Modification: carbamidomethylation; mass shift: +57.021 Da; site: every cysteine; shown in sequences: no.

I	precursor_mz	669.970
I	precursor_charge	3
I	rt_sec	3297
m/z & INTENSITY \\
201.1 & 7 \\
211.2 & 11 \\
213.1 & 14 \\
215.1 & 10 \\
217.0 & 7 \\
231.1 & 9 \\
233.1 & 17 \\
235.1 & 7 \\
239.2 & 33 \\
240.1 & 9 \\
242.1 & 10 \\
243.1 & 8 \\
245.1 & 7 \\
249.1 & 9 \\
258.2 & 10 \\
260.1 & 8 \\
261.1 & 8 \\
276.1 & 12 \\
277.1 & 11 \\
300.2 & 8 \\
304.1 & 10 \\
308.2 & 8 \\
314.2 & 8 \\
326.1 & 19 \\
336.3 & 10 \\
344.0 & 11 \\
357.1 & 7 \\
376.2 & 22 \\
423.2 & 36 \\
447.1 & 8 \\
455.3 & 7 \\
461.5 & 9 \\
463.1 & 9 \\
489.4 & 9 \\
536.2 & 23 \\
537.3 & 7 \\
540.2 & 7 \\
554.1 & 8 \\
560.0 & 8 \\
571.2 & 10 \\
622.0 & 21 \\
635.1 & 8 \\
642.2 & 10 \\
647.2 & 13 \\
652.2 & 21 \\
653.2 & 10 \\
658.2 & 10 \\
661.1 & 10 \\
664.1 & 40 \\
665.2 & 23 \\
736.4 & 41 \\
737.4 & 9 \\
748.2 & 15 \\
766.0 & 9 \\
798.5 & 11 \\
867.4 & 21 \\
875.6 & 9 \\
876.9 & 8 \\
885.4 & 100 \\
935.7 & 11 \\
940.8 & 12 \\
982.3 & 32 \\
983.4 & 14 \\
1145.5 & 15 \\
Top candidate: ETIYGDSPYDMAELFEK (99%)
Monoisotopic mass: 2006.8819 Da
Matched intensity: 40%
Bond coverage: 10 of 16
From protein: 1-(5-phosphoribosyl)-5-[(5-phosphoribosylamino)methylideneamino] imidazole-4-carboxamide isomerase (hisA, O35006)
Precursor neutral mass: 2006.888 Da
Order taken from the database: E1-T2, Y4-S7, A12-E13, E16-K17
Peak labels:
m/z 736.4: y6
m/z 664.1: precursor-H2O+++
m/z 423.2: y3
m/z 982.3: y8
m/z 536.2: y4
m/z 867.4: y7
m/z 622.0: y10++
m/z 326.1: b3-H2O
m/z 748.2: b7-H2O
m/z 1145.5: y9
m/z 983.4: y8 M+1
m/z 213.1: b2-H2O
m/z 647.2: y5-H2O
m/z 276.1: y2
m/z 344.0: b3
m/z 571.2: b10++
m/z 258.2: y2-H2O
m/z 231.1: b2
m/z 737.4: y6 M+1
m/z 537.3: y4 M+1

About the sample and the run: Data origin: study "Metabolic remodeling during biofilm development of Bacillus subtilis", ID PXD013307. Sample from Bacillus subtilis subsp. subtilis NCIB 3610 = ATCC 6051 = DSM 10. The peptides come from proteins digested with trypsin. The data were collected using HCD fragmentation. The fragment scans are low resolution (about ±0.5 m/z).